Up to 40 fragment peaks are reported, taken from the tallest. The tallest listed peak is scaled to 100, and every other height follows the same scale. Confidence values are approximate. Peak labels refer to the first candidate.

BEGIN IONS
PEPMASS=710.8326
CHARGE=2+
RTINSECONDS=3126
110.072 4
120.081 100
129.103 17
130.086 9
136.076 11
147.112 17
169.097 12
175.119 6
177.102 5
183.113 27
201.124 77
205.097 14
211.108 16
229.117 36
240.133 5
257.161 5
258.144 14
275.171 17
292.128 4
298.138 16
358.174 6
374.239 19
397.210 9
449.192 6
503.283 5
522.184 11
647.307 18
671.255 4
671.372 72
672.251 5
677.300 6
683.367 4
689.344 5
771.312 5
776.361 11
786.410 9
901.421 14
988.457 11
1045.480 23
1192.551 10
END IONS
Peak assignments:
ion	m/z
y1 +K	147.11
y2 +Q	275.17
y3 +V	374.24
y4 +E	503.28
y6 +PA	671.37
y8 +DD	901.42
y9 +S	988.46
y10 +G	1045.48
y11 +F	1192.55
b2 +EV	229.12
y1-H2O	129.10
y1-NH3	130.09
y2-H2O	257.16
y2-NH3	258.14
b2-H2O	211.11
b3-H2O	358.17
a2	201.12
internal PA	169.10
internal FG-CO	177.10
internal FG	205.10
internal FGS	292.13
internal PAE	298.14
internal PAEV	397.21
imm. F	120.08
Match: EVFGSDDPAEVQK (confidence 99%)
PTMs: none
Share of listed intensity explained: 79%
Backbone bonds with an ion: 9 of 12
Neutral mass: 1419.651 Da

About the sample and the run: Fecal proteins reduced (DTT), alkylated (iodoacetamide), SP3 bead clean-up, trypsin digestion, two peptide elution fractions; nanoLC on Acclaim PepMap C18 coupled via TriVersa NanoMate to Q Exactive HF, full MS 350-1550 m/z at 120,000 resolution, label-free. The protein sample was treated with trypsin for digestion. The peptides were measured on Q Exactive HF.